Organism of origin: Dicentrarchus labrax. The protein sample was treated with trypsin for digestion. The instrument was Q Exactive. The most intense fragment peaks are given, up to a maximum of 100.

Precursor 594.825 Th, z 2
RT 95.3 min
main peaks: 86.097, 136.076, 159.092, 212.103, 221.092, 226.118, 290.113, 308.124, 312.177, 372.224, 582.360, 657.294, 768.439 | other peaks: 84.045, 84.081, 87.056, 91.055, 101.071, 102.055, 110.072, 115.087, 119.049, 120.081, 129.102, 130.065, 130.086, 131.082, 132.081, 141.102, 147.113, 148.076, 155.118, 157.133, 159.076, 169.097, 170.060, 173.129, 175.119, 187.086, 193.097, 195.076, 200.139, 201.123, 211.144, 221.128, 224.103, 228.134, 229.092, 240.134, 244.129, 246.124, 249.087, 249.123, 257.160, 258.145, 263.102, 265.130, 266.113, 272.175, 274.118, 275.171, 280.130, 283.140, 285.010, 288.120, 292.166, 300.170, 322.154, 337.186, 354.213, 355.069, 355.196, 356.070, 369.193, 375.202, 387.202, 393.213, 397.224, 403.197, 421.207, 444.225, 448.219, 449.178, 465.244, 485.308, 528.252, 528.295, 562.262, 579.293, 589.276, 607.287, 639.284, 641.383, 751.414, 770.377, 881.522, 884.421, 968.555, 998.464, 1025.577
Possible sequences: {"YGSLWPLPQK": 0.99}
Molecular formula: C58H85N13O14
Monoisotopic mass: 1187.6339 Da
Explained intensity: 63%
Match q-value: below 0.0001
Neutral mass: 1187.635 Da
Residues whose order the peaks leave open: none
Peaks accounted for: [(147.113, "y(1)"), (275.171, "y(2)"), (372.224, "y(3)"), (485.308, "y(4)"), (582.360, "y(5)"), (768.439, "y(6)"), (881.522, "y(7)"), (968.555, "y(8)"), (1025.577, "y(9)"), (221.092, "b(2)"), (308.124, "b(3)"), (421.207, "b(4)"), (607.287, "b(5)"), (129.102, "y(1)-H2O"), (130.086, "y(1)-NH3"), (257.160, "y(2)-H2O"), (258.145, "y(2)-NH3"), (354.213, "y(3)-H2O"), (355.196, "y(3)-NH3"), (751.414, "y(6)-NH3"), (290.113, "b(3)-H2O"), (403.197, "b(4)-H2O"), (589.276, "b(5)-H2O"), (193.097, "a(2)"), (280.130, "a(3)"), (393.213, "a(4)"), (579.293, "a(5)"), (173.129, "int(SL-CO)"), (201.123, "int(SL)"), (211.144, "int(PL)"), (226.118, "int(PQ)"), (272.175, "int(LW-CO)"), (300.170, "int(LW)"), (369.193, "int(SLW-H2O)"), (387.202, "int(SLW)"), (397.224, "int(LWP)"), (444.225, "int(GSLW)"), (84.045, "imm Q-NH3"), (84.081, "imm K-NH3"), (86.097, "imm L/I"), (101.071, "imm Q"), (136.076, "imm Y"), (159.092, "imm W")]